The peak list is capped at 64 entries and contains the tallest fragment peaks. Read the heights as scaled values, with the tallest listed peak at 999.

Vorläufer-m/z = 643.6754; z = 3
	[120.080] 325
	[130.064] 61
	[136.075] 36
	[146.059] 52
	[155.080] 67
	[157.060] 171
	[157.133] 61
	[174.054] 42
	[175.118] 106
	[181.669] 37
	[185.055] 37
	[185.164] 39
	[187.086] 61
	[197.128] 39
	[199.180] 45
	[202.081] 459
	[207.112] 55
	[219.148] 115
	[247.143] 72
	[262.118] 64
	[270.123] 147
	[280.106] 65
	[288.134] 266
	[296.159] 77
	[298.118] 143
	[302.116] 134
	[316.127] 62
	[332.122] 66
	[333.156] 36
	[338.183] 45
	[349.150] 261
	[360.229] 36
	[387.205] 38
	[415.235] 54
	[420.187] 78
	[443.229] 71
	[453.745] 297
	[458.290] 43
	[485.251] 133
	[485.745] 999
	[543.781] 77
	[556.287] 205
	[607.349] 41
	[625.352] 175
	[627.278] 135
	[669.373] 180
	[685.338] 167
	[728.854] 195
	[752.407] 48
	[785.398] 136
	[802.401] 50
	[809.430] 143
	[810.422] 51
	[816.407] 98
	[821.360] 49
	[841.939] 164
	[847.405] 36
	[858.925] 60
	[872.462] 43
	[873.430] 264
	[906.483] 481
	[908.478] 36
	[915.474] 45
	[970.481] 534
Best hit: VFLLSPADVDVSPEERR (0.99)
Elemental formula: C85H137N23O28 | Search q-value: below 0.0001 | Neutral mass: 1928.004 Da | Residues the ladder does not order: P6-D8, V9-D10, V11-R16
Peak identities: y1 175.118 | y7 872.462 | y9^2 543.781 | y12^2 685.338 | y13^2 728.854 | y14^2 785.398 | y15^2 841.939 | y16^2 915.474 | b2 247.143 | b3 360.229 | a2 219.148 | immonium F 120.080
Apparently also in the isolation window: EWPGM(ox)LAFYR, charge 2, m/z 643.31; its peaks: b2 316.127 | y2 338.183 | y3 485.251 | y4 556.287 | y5 669.373 | y6 816.407 | y7 873.430 | y8 970.481

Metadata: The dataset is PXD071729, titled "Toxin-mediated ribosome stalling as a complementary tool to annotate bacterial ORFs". Source species: Mycobacterium tuberculosis H37Rv. Digested with trypsin. Spectra from Orbitrap Eclipse.